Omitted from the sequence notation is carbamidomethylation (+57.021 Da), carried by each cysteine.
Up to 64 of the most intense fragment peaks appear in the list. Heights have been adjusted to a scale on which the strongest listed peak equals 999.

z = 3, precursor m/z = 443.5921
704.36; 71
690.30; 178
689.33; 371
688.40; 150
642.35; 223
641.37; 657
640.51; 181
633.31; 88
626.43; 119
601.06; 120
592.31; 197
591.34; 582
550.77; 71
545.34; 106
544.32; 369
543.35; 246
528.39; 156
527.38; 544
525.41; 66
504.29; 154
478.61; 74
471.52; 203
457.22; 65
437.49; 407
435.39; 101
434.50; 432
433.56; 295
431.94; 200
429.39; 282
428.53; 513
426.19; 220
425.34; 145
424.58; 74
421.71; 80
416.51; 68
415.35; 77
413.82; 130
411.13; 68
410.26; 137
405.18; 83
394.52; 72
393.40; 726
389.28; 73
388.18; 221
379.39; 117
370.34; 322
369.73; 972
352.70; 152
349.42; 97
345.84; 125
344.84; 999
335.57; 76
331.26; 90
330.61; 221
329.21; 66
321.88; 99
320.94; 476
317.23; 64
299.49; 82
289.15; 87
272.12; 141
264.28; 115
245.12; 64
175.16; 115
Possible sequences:
1. KTVSSGELAT[-18.0106]VVR, 85%
Calculated monoisotopic mass: 1327.7460 Da; Precursor mass error: +6.4 ppm; Explained intensity: 19%; Neutral mass: 1327.754 Da; Order not shown by the fragments: T2-V3, G6-E7, T10-V12
Fragment ions: [(175.16, "y1"), (320.94, "y6²⁺"), (329.21, "b3"), (413.82, "y8²⁺"), (437.49, "b9²⁺"), (457.22, "y9²⁺"), (527.38, "y5"), (601.06, "y12²⁺"), (640.51, "y6"), (689.33, "b7"), (690.30, "b7 13C")]

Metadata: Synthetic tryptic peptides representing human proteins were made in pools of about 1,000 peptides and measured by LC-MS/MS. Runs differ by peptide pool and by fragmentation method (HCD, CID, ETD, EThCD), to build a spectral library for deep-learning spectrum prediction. The sample: run type: standard; material: synthetic tryptic peptide pool. The instrument was Orbitrap Fusion ETD, and the fragmentation method was CID. Fragments were measured at unit resolution, so match them within 0.5 m/z. The sample consists of synthetic peptides.